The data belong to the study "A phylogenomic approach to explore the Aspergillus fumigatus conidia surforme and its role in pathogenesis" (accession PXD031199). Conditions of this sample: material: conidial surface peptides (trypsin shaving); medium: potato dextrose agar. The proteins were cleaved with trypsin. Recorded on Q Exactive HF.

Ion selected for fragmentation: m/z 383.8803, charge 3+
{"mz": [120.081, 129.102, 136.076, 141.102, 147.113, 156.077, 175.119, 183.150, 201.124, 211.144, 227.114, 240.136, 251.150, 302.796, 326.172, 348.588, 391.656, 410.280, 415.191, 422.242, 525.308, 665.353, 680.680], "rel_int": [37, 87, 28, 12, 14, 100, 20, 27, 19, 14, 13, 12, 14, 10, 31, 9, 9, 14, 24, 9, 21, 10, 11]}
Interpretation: KAPLDPLTSAH
Estimated probability: 99%
Other possibilities: nothing close
Mods: none
Formula: C51H84N14O16
Theoretical neutral mass: 1148.6190 Da
Matched intensity: 37%
Precursor neutral mass: 1148.619 Da
Order not shown by the fragments: K1-L4, P6-L7, T8-S9
Explained peaks: 156.077 [y1]; 227.114 [y2]; 326.172 [int PLD]; 410.280 [b4]; 415.191 [y4]; 525.308 [b5]